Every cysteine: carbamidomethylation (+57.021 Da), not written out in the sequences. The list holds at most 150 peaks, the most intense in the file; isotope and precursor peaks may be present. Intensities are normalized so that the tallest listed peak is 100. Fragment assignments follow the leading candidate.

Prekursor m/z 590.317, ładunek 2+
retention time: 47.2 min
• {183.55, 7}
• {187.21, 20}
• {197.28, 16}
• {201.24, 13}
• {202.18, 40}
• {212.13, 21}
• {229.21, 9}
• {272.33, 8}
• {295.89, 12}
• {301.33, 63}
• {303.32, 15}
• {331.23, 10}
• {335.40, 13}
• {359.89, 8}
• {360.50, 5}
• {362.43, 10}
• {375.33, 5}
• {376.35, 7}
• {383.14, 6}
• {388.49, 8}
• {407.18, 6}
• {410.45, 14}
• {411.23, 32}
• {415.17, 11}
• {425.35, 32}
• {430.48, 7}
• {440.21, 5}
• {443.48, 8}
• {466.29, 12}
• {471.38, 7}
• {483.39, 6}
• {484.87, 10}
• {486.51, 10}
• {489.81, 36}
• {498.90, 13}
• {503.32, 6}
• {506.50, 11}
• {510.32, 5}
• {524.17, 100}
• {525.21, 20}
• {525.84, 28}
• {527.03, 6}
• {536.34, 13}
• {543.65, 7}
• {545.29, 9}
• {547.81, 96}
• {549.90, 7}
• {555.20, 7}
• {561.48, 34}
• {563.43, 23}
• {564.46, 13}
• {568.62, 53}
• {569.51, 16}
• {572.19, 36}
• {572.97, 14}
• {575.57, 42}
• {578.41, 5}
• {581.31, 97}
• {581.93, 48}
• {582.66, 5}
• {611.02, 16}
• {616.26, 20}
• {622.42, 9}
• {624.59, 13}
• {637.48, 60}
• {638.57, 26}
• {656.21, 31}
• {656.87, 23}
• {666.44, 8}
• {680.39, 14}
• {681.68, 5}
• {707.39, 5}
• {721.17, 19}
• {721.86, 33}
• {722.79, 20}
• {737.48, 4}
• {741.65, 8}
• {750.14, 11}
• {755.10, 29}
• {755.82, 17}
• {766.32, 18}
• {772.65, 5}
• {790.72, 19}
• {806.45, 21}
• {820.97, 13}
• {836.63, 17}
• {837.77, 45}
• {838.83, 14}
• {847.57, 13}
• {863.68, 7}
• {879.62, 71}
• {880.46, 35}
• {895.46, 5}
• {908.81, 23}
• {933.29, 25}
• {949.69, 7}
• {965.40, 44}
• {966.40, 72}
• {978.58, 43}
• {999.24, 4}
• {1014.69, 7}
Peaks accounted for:
b2+	202.18
b3+	301.33
y3+	425.35
b4+	430.48
y8++	489.81
y4+	524.17
y4+ isotope	525.21
precursor-H2O++	581.31
y5+	637.48
y5+ isotope	638.57
b7-H2O+	737.48
y7+	879.62
y7+ isotope	880.46
y8+	978.58
Best hit: NSVELLVEDR(+6.02) [99%]
Chemical formula: C43[13C]6H84N14O19 | Monoisotopic mass: 1178.6238 Da | Intensity explained: 30% | Bonds covered: 6 of 9

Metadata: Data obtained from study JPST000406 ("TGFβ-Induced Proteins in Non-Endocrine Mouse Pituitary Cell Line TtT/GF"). Sample from Mus musculus. Experimental condition: strain: TtT/GF; material: cultured cells; silac mix: vehicle (light) and TGFβ (heavy); fraction: fraction 2. Proteins were proteolysed with trypsin. Measured on LTQ Orbitrap. Expect fragment mass errors of up to 0.5 m/z.